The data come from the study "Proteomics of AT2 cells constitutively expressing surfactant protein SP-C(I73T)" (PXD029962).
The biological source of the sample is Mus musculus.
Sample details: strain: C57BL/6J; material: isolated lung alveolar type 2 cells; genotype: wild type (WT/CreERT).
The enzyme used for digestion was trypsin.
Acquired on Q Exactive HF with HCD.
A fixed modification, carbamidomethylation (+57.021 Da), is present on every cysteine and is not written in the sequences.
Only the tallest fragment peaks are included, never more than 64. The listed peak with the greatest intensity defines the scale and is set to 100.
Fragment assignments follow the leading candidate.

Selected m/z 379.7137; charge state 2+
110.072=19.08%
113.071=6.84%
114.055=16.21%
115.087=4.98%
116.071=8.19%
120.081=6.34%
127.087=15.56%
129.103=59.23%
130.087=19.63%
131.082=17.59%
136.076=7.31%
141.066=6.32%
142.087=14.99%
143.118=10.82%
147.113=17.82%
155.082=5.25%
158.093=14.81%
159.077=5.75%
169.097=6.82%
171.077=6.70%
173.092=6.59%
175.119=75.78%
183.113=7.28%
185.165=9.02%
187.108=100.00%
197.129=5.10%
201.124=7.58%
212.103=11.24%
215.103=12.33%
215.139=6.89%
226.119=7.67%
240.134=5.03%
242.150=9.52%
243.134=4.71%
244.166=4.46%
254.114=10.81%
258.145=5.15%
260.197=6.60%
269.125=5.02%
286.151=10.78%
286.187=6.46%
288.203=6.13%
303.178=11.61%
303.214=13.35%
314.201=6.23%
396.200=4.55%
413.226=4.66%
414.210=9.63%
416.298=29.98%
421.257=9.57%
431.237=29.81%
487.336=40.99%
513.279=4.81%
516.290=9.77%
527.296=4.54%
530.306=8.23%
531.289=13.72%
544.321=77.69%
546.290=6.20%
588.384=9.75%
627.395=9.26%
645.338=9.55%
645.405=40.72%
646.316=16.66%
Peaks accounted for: 175.12 [y1], 303.18 [y2], 645.34 [y6], 201.12 [b2], 158.09 [y1-NH3], 286.15 [y2-NH3], 183.11 [b2-H2O], 244.17 [a3]
Rank 1: ISASPQR
Probability: 50%
Other candidates: LGGDLGAR [5%]